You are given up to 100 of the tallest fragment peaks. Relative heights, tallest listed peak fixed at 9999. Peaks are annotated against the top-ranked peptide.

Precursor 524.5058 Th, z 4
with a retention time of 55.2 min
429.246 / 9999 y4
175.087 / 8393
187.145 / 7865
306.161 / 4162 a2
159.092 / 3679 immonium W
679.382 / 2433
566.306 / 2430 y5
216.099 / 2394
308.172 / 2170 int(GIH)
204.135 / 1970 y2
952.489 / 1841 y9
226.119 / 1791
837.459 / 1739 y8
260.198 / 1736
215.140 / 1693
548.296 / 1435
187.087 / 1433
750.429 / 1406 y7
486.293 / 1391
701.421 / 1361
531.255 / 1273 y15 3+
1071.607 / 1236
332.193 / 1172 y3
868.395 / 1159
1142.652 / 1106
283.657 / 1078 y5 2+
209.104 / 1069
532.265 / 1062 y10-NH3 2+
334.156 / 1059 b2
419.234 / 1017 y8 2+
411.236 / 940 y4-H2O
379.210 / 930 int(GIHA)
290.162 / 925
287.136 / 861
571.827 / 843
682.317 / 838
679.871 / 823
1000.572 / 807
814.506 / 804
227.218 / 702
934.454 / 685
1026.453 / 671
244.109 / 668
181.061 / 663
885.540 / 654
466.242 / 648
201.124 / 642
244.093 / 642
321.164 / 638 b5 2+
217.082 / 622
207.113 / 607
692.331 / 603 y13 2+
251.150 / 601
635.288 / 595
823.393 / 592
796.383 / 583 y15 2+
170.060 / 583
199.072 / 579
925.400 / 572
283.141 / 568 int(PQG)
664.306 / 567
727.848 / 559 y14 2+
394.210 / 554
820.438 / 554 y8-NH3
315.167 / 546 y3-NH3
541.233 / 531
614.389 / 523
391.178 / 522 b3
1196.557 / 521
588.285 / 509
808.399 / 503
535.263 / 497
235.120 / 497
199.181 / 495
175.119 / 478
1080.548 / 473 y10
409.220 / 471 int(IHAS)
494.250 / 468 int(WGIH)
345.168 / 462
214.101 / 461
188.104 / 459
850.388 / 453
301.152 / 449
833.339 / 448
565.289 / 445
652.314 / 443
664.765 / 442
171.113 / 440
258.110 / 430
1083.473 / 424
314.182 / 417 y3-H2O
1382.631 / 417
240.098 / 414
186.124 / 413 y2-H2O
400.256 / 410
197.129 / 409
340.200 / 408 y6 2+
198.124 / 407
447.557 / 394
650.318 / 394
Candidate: FWGIHASSEQDSALHPQGK
Estimated confidence: very strong, 99%
Mods: none; Chemical formula: C93H135N27O29; Calculated monoisotopic mass: 2093.9919 Da; Precursor error: +1.0 ppm; Bonds covered: 14 of 18; Source protein: Serine/threonine-protein kinase 31 isoform X1 (stk31, A0AC58HF18); Protein positions: 121-139
Probably co-isolated: TLSQAADALSKPELK [z=3] - b2 215.14, y2 260.20, y4 486.29, y5 614.39, y6 701.42, y7 814.51, y8 885.54, y9 1000.57, y10 1071.61, y11 1142.65

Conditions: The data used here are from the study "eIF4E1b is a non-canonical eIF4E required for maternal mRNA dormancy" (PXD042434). Material from Danio rerio was analysed. Proteins were cut into peptides with trypsin. Spectra were acquired by HCD fragmentation.